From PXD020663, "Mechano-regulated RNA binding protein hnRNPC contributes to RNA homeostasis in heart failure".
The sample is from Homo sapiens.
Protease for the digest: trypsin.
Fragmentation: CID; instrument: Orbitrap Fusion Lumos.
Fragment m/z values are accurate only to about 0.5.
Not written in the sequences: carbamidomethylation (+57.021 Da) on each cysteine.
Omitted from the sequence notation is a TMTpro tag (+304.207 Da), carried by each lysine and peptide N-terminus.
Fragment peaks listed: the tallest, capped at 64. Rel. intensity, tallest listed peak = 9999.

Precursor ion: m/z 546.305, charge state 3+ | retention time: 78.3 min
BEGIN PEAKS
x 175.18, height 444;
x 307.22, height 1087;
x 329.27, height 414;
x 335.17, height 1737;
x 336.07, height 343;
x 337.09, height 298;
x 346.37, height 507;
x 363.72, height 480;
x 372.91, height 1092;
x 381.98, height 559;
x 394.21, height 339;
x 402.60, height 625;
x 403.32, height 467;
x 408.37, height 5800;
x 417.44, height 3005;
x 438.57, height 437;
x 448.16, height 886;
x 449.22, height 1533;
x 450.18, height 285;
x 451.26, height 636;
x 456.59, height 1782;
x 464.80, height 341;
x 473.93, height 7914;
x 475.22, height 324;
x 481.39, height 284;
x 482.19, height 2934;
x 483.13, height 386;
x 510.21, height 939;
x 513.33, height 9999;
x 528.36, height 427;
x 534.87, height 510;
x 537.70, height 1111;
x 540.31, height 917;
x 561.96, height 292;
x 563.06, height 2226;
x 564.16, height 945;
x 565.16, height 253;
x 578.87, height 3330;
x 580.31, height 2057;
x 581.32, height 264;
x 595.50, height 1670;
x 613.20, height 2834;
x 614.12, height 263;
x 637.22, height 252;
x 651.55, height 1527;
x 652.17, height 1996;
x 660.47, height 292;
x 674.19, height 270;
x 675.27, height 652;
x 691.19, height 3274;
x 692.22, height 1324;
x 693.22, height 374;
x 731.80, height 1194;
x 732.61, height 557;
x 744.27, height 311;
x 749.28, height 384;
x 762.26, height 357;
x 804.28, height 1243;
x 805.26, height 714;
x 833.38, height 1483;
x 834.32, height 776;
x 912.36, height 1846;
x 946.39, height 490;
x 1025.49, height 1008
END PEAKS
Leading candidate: GLSLSALQDLCR (99%)
Modified residues: only the fixed ones
Share of listed intensity explained: 53%
Backbone bonds with an ion: 9 of 11
Protein's organism: Homo sapiens
Observed mass: 1635.893 Da
Peak labels: 335.17 [y2+] | 402.60 [y6++] | 408.37 [b6-H2O++] | 417.44 [b6++] | 448.16 [y3+] | 464.80 [b7-H2O++] | 473.93 [b7++] | 475.22 [b2+] | 482.19 [y8++] | 537.70 [b8++] | 540.31 [precursor-H2O+++] | 563.06 [y4+] | 564.16 [y4+ iso1] | 595.50 [b9++] | 652.17 [b10++] | 674.19 [y5-NH3+] | 675.27 [b4+] | 691.19 [y5+] | 692.22 [y5+ iso1] | 731.80 [b11++] | 744.27 [b5-H2O+] | 762.26 [b5+] | 804.28 [y6+] | 805.26 [y6+ iso1] | 833.38 [b6+] | 834.32 [b6+ iso1] | 946.39 [b7+]